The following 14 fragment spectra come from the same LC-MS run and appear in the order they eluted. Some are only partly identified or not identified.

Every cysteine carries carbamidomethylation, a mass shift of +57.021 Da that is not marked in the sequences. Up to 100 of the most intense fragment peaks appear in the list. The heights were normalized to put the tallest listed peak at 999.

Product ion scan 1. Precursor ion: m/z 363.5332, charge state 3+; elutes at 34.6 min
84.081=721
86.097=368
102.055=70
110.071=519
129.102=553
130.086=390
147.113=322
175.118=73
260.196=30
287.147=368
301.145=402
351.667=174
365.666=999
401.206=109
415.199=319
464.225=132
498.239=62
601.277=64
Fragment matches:
365.666	b6^2
84.081	immonium K-17
129.102	y1-18
110.071	immonium H
301.145	b5^2
130.086	y1-17
86.097	immonium L/I
147.113	y1
415.199	b7^2
464.225	b4
102.055	immonium E
601.277	b5
260.196	y2
Potential peptides:
1. RYGSHEVLK (highly likely, 95%)
PTMs: none; Formula: C48H77N15O14; Mass error: +0.3 ppm; Explained intensity: 86%; Backbone bonds with an ion: 5 of 8; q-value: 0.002

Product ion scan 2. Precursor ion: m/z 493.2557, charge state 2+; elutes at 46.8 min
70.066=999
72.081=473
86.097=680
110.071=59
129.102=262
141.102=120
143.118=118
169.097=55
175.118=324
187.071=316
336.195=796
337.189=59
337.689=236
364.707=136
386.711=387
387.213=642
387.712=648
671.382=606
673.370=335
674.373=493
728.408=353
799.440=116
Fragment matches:
70.066	immonium P
336.195	y6^2
86.097	immonium L/I
671.382	y6
728.408	y7
175.118	y1
187.071	b2
364.707	y7^2
141.102	int PA-28
799.440	y8
169.097	int PA
Potential peptides:
1. ADAGPAQSLR (more likely than not, 80%)

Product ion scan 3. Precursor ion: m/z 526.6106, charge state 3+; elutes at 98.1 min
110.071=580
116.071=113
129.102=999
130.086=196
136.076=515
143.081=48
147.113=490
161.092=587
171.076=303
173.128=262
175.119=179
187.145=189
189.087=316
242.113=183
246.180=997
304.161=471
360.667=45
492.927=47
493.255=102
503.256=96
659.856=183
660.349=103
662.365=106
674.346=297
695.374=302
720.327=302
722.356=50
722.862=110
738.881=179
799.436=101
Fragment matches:
129.102	y1-18
246.180	y2
161.092	a2
110.071	immonium H
136.076	immonium Y
147.113	y1
189.087	b2
171.076	b2-18
695.374	y12^2
130.086	y1-17
242.113	b3-18
659.856	y11^2
738.881	y13^2
662.365	y6
799.436	y7
492.927	y13^3
Potential peptides:
1. TSAYDKLHSTLDVK (highly likely, 90%)
2. STAYDKLHSTLDVK (less likely, 10%)
PTMs: none; Formula: C69H112N18O24; Mass error: +0.2 ppm; Explained intensity: 72%; Backbone bonds with an ion: 7 of 13; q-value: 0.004

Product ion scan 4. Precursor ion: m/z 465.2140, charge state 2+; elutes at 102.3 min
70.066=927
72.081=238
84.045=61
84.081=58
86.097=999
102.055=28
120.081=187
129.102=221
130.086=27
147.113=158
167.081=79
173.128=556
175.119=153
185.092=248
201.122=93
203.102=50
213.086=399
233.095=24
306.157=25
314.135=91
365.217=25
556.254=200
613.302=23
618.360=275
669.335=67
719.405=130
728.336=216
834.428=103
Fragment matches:
86.097	immonium L/I
556.254	y4
175.119	y1
669.335	y5
84.045	immonium E-18
102.055	a1
306.157	y2
233.095	a2
Potential peptides:
1. EMLSYMR (less likely, 35%)
2. EMISYMR (less likely, 35%)

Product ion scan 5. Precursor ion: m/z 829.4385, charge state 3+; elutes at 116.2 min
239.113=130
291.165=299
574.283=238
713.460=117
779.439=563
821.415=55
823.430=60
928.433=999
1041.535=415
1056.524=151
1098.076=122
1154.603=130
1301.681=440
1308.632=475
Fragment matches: no ion series assigned
Potential peptides: not identified

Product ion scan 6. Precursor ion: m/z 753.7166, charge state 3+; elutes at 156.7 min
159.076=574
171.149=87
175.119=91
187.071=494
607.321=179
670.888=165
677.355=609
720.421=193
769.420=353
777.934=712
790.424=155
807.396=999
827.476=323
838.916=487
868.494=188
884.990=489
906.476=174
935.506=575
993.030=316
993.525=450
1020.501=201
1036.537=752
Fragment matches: no ion series assigned
Potential peptides: unknown

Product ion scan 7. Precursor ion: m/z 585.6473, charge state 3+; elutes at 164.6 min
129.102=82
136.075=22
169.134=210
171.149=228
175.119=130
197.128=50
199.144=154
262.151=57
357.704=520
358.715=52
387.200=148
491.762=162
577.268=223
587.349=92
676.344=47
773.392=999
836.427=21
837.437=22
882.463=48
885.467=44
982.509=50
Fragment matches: no ion series assigned
Potential peptides: unidentified

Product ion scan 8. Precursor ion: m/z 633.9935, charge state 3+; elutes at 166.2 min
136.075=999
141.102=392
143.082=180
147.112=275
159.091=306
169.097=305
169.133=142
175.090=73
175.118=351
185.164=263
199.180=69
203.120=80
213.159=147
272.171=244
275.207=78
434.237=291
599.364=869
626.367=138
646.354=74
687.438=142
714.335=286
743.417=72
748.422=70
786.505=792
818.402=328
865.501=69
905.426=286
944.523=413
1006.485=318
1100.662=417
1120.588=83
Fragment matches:
175.118	y1
818.402	y8
1006.485	y10
905.426	y9
143.082	b2
646.354	y6
Potential peptides:
1. AAAPELEVLTSGDSAELAR (highly likely, 90%)
PTMs: none; Formula: C80H134N22O31; Mass error: +0.1 ppm; Explained intensity: 18%; Backbone bonds with an ion: 6 of 18; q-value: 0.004

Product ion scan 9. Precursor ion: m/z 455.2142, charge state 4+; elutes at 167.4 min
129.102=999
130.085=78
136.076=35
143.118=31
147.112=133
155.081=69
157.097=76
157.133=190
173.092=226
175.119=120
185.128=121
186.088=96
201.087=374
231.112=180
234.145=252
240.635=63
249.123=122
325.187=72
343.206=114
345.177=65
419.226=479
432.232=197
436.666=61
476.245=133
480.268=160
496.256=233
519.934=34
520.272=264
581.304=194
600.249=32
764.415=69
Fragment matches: no ion series assigned
Potential peptides: no confident match

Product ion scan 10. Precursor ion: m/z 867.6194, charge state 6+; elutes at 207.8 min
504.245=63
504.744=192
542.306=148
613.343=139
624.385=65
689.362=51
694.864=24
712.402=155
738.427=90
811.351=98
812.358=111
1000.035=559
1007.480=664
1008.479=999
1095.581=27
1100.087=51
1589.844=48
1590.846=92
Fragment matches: no ion series assigned
Potential peptides: none found

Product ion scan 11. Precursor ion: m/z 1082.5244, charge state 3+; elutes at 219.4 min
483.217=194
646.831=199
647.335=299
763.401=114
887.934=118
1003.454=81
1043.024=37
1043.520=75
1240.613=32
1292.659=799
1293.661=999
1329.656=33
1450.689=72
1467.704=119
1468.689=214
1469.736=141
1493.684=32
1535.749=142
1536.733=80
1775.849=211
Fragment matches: no ion series assigned
Potential peptides: no reliable match

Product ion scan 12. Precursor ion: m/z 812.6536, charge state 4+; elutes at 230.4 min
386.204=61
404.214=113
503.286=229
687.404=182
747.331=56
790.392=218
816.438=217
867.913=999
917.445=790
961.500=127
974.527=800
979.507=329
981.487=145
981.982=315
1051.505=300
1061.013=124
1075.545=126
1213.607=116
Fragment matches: no ion series assigned
Potential peptides: not identified
Several fragments fit a peptide of similar m/z: QRFEADARQEAFGDLVQASFYEAIVEQK, 4+, precursor 812.15. Ions: y3 404.214, y4 503.286, y6 687.404, y8 979.507, y10 1213.607

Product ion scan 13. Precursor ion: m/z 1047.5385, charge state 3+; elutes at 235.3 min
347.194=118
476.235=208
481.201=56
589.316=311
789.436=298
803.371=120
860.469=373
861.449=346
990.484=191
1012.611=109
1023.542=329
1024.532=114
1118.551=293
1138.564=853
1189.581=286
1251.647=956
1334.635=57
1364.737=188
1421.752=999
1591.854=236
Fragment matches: no ion series assigned
Potential peptides: no confident match
Several fragments fit a peptide of similar m/z: EVHDPLGLEGAAGSSQGLGLLDYATVLEAEK, 3+, precursor 1047.20. Ions: y3 347.194, y4 476.235, b4 481.201, y5 589.316, y7 789.436, y8 860.469, b8 861.449, b9 990.484, y9 1023.542, b11 1118.551, y10 1138.564, b12 1189.581, y11 1251.647, y12 1364.737, y13 1421.752, y15 1591.854

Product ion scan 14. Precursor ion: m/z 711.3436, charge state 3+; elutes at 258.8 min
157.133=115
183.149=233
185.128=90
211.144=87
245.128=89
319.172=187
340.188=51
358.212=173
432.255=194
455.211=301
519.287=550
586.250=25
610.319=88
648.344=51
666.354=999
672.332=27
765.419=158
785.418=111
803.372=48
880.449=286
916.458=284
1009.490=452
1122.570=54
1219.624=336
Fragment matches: no ion series assigned
Potential peptides: none found

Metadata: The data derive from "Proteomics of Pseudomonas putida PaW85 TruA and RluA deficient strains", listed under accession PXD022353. This one is from Pseudomonas putida KT2440. Digestion protease: trypsin. Run on LTQ Orbitrap XL.